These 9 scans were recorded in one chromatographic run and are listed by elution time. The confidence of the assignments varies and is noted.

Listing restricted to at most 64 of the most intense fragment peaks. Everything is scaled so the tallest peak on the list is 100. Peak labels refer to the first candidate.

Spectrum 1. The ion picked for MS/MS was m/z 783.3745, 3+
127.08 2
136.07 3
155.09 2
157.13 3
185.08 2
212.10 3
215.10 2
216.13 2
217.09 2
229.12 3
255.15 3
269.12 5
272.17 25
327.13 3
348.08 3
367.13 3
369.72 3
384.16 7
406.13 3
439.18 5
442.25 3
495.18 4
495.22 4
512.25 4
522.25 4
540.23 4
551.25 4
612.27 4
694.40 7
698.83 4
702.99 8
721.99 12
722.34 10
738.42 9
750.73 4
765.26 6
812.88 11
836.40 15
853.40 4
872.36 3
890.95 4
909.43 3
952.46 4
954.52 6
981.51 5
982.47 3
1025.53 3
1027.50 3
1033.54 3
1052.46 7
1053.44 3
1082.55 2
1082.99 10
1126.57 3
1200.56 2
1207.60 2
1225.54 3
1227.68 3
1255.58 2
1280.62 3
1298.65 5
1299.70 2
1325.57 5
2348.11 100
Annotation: 157.13 is a2 | 255.15 is y2-NH3 | 272.17 is y2 | 369.72 is y7-H3PO4++ | 439.18 is y3 | 442.25 is y4-H3PO4 | 551.25 is b6-NH3 | 698.83 is y13++ | 702.99 is y20+++ | 738.42 is y7-H3PO4 | 750.73 is parent-H3PO4+++ | 812.88 is y15++ | 836.40 is y7 | 853.40 is b9 | 952.46 is b10 | 1025.53 is y10-H3PO4 | 1052.46 is y9 | 1126.57 is y11-H3PO4 | 1207.60 is b13-H2O | 1298.65 is y13-H3PO4 | 2348.11 is parent
Sequence: LAGPNDGVEVATTASEPAKTS(ph)PR
How sure: 85%
Alternatives: LAGPNDGVEVATTASEPAKT(ph)SPR 5%
The site of the modification is ambiguous.
Matched intensity: 58%

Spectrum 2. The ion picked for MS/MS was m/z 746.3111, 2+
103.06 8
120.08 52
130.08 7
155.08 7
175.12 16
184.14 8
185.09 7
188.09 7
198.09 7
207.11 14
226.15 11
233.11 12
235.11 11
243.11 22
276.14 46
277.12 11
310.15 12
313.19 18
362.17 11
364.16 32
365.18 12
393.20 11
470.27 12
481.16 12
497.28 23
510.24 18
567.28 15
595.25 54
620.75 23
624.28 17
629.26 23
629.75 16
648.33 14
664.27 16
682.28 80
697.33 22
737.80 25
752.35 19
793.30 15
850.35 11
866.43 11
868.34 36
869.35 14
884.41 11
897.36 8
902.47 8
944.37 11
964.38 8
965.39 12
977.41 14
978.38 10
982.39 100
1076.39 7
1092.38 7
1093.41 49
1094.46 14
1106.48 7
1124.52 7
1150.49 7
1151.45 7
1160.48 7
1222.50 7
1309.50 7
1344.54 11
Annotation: 120.08 is imm(F) | 235.11 is b2 | 313.19 is y3-H3PO4 | 364.16 is b3-H2O | 497.28 is y5-H3PO4 | 510.24 is b4 | 595.25 is y5 | 620.75 is y11-NH3++ | 624.28 is b5 | 629.26 is y11++ | 664.27 is b6-NH3 | 682.28 is y6 | 697.33 is parent-H3PO4++ | 737.80 is parent-NH3++ | 793.30 is y7-H2O | 868.34 is y8 | 884.41 is y9-H3PO4 | 897.36 is b8 | 964.38 is y9-H2O | 977.41 is b9-NH3 | 982.39 is y9 | 1093.41 is y10-NH3 | 1150.49 is b11-H3PO4 | 1344.54 is y12
Sequence: FSFQNGESPSS(ph)PK
How sure: 95%
Alternatives: -
Matched intensity: 59%

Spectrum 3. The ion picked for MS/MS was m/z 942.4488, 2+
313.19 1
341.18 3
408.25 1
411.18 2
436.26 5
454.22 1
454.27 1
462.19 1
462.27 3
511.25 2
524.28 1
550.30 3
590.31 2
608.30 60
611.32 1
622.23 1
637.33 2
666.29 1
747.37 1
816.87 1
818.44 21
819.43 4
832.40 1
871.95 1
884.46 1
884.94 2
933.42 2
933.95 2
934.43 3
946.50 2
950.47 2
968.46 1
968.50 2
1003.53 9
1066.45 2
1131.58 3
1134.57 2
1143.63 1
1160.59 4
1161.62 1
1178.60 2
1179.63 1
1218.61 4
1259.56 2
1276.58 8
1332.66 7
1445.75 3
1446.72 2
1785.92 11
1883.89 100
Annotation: 341.18 is b4-H3PO4 | 436.26 is internal QPIP | 454.22 is y4 | 454.27 is b5-H3PO4 | 511.25 is y5 | 608.30 is y6 | 666.29 is b6 | 818.44 is y8 | 933.95 is parent-NH3++ | 946.50 is y9 | 968.46 is b10-H3PO4 | 1003.53 is y10 | 1066.45 is b10 | 1131.58 is y11 | 1178.60 is b12-H3PO4 | 1218.61 is y12 | 1259.56 is b12-NH3 | 1276.58 is b12 | 1332.66 is y13 | 1445.75 is y14 | 1883.89 is parent
Sequence: T(ph)SGLLNSQGQPIPGSGYK
How sure: 60%
Alternatives: TS(ph)GLLNSQGQPIPGSGYK 40%
The site of the modification is ambiguous.

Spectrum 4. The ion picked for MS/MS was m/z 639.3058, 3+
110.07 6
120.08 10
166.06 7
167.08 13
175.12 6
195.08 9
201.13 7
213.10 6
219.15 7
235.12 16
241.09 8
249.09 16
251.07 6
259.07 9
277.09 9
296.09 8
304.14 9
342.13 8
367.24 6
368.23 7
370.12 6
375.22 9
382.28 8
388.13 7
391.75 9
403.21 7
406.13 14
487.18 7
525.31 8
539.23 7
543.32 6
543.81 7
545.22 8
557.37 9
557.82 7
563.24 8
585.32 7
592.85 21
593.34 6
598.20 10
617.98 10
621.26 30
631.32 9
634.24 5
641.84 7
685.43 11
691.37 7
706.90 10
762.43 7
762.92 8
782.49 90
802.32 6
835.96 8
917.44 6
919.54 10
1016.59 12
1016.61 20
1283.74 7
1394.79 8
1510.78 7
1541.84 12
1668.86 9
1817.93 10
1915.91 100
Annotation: 110.07 is imm(H) | 249.09 is a2 | 259.07 is b2-H2O | 277.09 is b2 | 342.13 is b3-CH4SO | 391.75 is y7++ | 406.13 is b3 | 557.37 is y5 | 592.85 is y11-H3PO4++ | 634.24 is b5 | 641.84 is y11++ | 685.43 is y6 | 691.37 is y12++ | 706.90 is y13-H3PO4++ | 782.49 is y7 | 802.32 is b7-H3PO4 | 919.54 is y8 | 1016.59 is y9 | 1510.78 is y13 | 1541.84 is y14-H3PO4
Sequence: M(ox)EEEVVS(ph)PHPQGLLVR
How sure: 99%
Alternatives: -
Matched intensity: 37%

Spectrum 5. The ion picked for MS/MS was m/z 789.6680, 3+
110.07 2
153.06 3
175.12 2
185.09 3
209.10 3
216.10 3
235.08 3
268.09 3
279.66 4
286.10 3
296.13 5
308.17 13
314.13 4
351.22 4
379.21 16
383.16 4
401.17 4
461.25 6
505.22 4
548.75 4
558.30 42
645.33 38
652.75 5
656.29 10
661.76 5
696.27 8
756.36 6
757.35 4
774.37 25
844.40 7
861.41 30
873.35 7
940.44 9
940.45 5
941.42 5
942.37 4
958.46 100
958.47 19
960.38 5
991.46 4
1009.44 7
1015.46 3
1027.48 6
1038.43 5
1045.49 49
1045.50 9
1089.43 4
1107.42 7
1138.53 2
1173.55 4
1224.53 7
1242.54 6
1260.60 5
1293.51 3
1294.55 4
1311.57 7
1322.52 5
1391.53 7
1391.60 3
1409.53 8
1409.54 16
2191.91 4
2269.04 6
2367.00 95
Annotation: 110.07 is imm(H) | 175.12 is y1 | 185.09 is internal SP | 216.10 is internal SQ | 235.08 is internal SM(ox) | 279.66 is y6++ | 308.17 is b3 | 351.22 is a4 | 379.21 is b4 | 401.17 is internal SPSE | 461.25 is y5 | 505.22 is b10-H3PO4++ | 548.75 is b11-H3PO4++ | 558.30 is y6 | 645.33 is y7 | 652.75 is b12-H2O++ | 656.29 is b13-H3PO4++ | 661.76 is b12++ | 696.27 is b13-H2O++ | 756.36 is y8-H2O | 757.35 is y8-NH3 | 774.37 is y8 | 861.41 is y9 | 873.35 is b8 | 940.45 is y10-H2O | 941.42 is y10-NH3 | 942.37 is b9-H2O | 958.46 is y10 | 960.38 is b9 | 1009.44 is b10-H3PO4 | 1027.48 is y11-H2O | 1045.49 is y11 | 1089.43 is b10-H2O | 1107.42 is b10 | 1173.55 is y12 | 1224.53 is b12-H3PO4 | 1260.60 is y13 | 1311.57 is b13-H3PO4 | 1322.52 is b12 | 1391.53 is b13-H2O | 1409.54 is b13 | 2367.00 is parent
Sequence: LGHAPS(ph)TESM(ox)SQSPSESPGSAAR
How sure: 75%
Alternatives: LGHAPST(ph)ESM(ox)SQSPSESPGSAAR 20%
The site of the modification is ambiguous.

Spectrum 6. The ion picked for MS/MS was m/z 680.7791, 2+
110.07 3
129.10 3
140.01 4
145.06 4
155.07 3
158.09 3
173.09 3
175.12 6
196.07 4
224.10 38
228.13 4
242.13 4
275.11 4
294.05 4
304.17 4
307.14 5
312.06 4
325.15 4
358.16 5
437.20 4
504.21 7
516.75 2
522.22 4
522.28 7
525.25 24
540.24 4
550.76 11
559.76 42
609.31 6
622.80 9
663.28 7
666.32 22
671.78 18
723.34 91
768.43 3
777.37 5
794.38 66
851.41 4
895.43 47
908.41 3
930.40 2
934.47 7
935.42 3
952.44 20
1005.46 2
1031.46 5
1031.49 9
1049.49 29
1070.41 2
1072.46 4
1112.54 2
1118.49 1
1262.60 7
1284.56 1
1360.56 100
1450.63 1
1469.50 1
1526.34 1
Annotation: 145.06 is b2 | 175.12 is y1 | 294.05 is b3-H2O | 312.06 is b3 | 516.75 is y11-NH3++ | 525.25 is y11++ | 540.24 is b7-H3PO4 | 559.76 is y12-H3PO4++ | 609.31 is y5 | 666.32 is y6 | 671.78 is parent-H2O++ | 723.34 is y7 | 777.37 is y8-NH3 | 794.38 is y8 | 895.43 is y9 | 935.42 is y10-NH3 | 952.44 is y10 | 1031.49 is y11-H2O | 1049.49 is y11
Sequence: GSS(ph)PGTAGGSFAER
How sure: 99%
Alternatives: -
Matched intensity: 58%

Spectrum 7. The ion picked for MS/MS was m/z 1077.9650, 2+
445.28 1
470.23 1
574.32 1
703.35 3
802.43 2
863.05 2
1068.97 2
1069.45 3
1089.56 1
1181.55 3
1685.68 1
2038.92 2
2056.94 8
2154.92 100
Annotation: 445.28 is y4 | 470.23 is b5 | 574.32 is y5 | 703.35 is y6 | 802.43 is y7 | 1068.97 is parent-H2O++ | 1069.45 is parent-NH3++ | 1089.56 is y10 | 1685.68 is y16 | 2154.92 is parent
Sequence: APTAES(ph)NGNGSSAEVEEQVAK
How sure: 40%
Alternatives: APTAESNGNGS(ph)SAEVEEQVAK 40%; APTAESNGNGSS(ph)AEVEEQVAK 10%
The site of the modification is ambiguous.

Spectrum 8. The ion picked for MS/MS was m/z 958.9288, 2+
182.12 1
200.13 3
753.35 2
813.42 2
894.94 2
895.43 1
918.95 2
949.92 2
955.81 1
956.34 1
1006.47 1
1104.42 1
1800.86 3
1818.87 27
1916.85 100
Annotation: 753.35 is y7 | 813.42 is b8 | 949.92 is parent-H2O++ | 1006.47 is y10-H3PO4 | 1104.42 is y10 | 1916.85 is parent
Sequence: VAVNESGRPSS(ph)FGETSGR
How sure: 30%
Alternatives: VAVNESGRPS(ph)SFGETSGR 25%
The site of the modification is ambiguous.

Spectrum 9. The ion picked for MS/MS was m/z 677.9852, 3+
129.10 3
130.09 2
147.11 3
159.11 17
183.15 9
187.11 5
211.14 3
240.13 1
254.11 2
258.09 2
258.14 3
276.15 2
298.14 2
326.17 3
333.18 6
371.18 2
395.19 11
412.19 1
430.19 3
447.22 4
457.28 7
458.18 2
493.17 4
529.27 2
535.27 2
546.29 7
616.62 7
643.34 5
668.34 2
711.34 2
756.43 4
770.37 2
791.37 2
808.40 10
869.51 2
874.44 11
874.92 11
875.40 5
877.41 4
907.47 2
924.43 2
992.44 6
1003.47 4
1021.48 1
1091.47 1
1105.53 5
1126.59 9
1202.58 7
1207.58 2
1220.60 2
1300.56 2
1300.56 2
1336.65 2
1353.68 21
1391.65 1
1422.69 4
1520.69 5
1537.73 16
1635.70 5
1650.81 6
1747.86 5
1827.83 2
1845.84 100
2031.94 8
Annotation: 129.10 is y1-H2O | 130.09 is y1-NH3 | 147.11 is y1 | 159.11 is a2 | 183.15 is internal PL-CO | 187.11 is b2 | 211.14 is internal PL | 258.14 is y2-H2O | 276.15 is y2 | 333.18 is y3 | 430.19 is y4-NH3 | 447.22 is y4 | 493.17 is internal PLDS(ph) | 529.27 is y5-NH3 | 546.29 is y5 | 668.34 is y13-H2O++ | 874.44 is y17-H3PO4++ | 1003.47 is y10 | 1336.65 is y13-NH3 | 1353.68 is y13 | 1422.69 is y14-H3PO4 | 1520.69 is y14 | 1537.73 is y15-H3PO4 | 1635.70 is y15 | 1650.81 is y16-H3PO4 | 1747.86 is y17-H3PO4 | 1827.83 is y17-H2O | 1845.84 is y17 | 2031.94 is parent
Sequence: SVPLDS(ph)PPRPSSADVNGEK
How sure: 95%
Alternatives: -
Matched intensity: 67%

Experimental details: Experimental condition: organism: Physcomitrella patens. Protease: trypsin. Source instrument: TripleTOF 5600.